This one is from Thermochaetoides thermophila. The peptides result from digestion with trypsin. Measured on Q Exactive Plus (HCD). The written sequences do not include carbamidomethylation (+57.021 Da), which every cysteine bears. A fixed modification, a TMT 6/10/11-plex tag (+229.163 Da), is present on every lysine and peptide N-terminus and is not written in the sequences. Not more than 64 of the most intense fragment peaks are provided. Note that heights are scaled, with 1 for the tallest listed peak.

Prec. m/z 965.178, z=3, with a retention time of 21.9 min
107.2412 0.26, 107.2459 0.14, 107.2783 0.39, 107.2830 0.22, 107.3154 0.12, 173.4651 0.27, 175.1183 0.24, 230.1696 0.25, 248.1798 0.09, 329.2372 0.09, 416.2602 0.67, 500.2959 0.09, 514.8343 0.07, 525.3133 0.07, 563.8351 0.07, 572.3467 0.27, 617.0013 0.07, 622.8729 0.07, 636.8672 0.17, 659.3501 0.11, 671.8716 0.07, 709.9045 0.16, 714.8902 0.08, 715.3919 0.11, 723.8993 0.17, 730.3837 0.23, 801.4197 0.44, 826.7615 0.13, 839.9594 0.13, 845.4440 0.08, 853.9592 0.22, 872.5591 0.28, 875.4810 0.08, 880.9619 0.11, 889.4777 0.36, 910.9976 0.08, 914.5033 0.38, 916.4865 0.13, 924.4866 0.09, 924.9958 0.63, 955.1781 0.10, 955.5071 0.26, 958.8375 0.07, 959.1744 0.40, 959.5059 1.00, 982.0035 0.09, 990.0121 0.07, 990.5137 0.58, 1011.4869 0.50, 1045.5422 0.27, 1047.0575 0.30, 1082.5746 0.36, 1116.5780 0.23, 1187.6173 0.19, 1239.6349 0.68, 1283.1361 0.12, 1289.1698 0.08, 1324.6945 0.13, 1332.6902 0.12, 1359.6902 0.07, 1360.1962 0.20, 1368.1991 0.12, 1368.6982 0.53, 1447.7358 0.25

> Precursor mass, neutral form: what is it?
Neutral mass: 2892.512 Da; formula: (m/z − 1.00728) × 3.

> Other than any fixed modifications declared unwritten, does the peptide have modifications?
The answer is no.

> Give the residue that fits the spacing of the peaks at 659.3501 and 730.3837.
Observed 71.0336, residue mass 71.0371, matched to alanine (A).

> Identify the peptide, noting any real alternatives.
VKADRDESSPYAAMLAAQDVAAR
Confidence: very high
Alternatives: none close

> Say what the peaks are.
{"y1": 175.1183, "y4": 416.2602, "y6": 659.3501, "y7": 730.3837, "y8": 801.4197, "y9": 914.5033, "y10": 1045.5422, "y11": 1116.5780, "y12": 1187.6173, "y14": 1447.7358, "y19(2+)": 1011.4869, "y22(2+)": 1283.1361, "b1": 329.2372, "b4": 872.5591, "b5(2+)": 514.8343, "b6(2+)": 572.3467, "b7(2+)": 636.8672, "b9(2+)": 723.8993, "b11(2+)": 853.9592, "b12(2+)": 889.4777, "b13(2+)": 924.9958, "b14(2+)": 990.5137, "b15(2+)": 1047.0575, "b16(2+)": 1082.5746, "b19(2+)": 1239.6349, "b20(2+)": 1289.1698, "b21(2+)": 1324.6945, "b22(2+)": 1360.1962, "b6-NH3(2+)": 563.8351, "b8-NH3(2+)": 671.8716, "b9-H2O(2+)": 714.8902, "b9-NH3(2+)": 715.3919, "b11-NH3(2+)": 845.4440, "b12-NH3(2+)": 880.9619, "b13-NH3(2+)": 916.4865, "b14-NH3(2+)": 982.0035, "p-H2O(3+)": 959.1744, "p-NH3(3+)": 959.5059, "whole tag": 230.1696}

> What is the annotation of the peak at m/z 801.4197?
That peak, m/z 801.4197, is y8: the last 8 residues (AAQDVAAR), charge 1+.

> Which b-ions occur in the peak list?
b1, b4, b5, b6, b7, b9, b11, b12, b13, b14, b15, b16, b19, b20, b21 and b22.

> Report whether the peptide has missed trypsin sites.
2: after K2 and R5.

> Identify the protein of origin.
40S ribosomal protein S14-like protein (CTHT_0071230, G0SFL1, Chaetomium thermophilum), residues 61 to 83.